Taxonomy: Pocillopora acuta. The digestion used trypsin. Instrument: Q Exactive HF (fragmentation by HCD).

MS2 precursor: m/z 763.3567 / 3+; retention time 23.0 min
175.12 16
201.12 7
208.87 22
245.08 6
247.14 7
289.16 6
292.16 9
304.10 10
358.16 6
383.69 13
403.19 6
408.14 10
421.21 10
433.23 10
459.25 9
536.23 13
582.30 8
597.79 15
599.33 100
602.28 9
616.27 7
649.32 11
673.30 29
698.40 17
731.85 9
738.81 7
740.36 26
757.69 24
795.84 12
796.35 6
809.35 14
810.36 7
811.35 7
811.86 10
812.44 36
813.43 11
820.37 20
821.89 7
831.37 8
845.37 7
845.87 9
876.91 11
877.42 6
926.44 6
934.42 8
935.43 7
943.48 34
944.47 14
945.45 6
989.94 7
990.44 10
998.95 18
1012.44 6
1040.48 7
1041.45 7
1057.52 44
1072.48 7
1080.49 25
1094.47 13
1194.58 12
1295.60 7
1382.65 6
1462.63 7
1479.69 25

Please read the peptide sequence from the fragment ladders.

The precursor at m/z 763.3567, charge 3+, has a neutral mass of 2287.048 Da.

y series, C-terminal end first, starting from the mass of water plus a proton (19.018):
y1 175.12: +156.10 = R
y2 289.16: +114.04 = N
y(n) 599.33: +310.17 = residues left unassigned
y(n) 698.40: +99.07 = V
y(n) 812.44: +114.04 = N
y(n) 943.48: +131.04 = M
y(n) 1057.52: +114.04 = N
y(n) 1194.58: +137.06 = H
y(n) 1382.65: +188.07 = maybe G + M, or S + T; order not shown
y(n) 1479.69: +97.04 = P
Going from the last y ion to the whole peptide (MH+): 808.37 = residues left unassigned

The b-ion series, read from the N-terminus, with a start of 1.007 (one proton):
b2 292.16: +291.15 = maybe K + Y; order not shown
b3 421.21: +129.05 = E
b4 536.23: +115.02 = D
b5 649.32: +113.09 = L/I
b6 809.35: +160.03 = C(+57.02)
b(n) 1094.47: +285.12 = residues left unassigned

Reading, N- to C-terminus: <291.15>EDLC[Carbamidomethyl]P<188.07>HNMNV<310.17>NR (unresolved stretches are given as masses). Any L could be I.

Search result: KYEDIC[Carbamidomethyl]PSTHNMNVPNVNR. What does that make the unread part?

The gap of 291.15 is KY, calculated 291.158.
The gap of 188.07 is ST, calculated 188.080.
The gap of 310.17 is PNV, calculated 310.164.
Calculated mass 2287.047 Da; observed 2287.048 Da.

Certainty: very strong
Ions assigned:
y(1): 175.12
internal ED: 245.08
y(2): 289.16
b(2): 292.16
internal EDI: 358.16
b(3)-18: 403.19
internal YED: 408.14
b(3): 421.21
b(4): 536.23
y(5)-17: 582.30
y(10)(2+): 597.79
y(5): 599.33
b(10)(2+): 616.27
b(5): 649.32
b(11)(2+): 673.30
y(6): 698.40
y(13)-17(2+): 731.85
b(12)(2+): 738.81
y(13)(2+): 740.36
precursor-17(3+): 757.69
b(13)(2+): 795.84
b(6): 809.35
y(14)-18(2+): 811.35
y(14)-17(2+): 811.86
y(7): 812.44
y(14)(2+): 820.37
b(14)(2+): 845.37
b(14)(2+)+i: 845.87
y(15)(2+): 876.91
y(8)-17: 926.44
y(16)(2+): 934.42
y(8): 943.48
y(17)-18(2+): 989.94
y(17)-17(2+): 990.44
y(17)(2+): 998.95
y(9)-17: 1040.48
y(9): 1057.52
y(18)(2+): 1080.49
b(9): 1094.47
y(10): 1194.58
y(12): 1382.65
y(13): 1479.69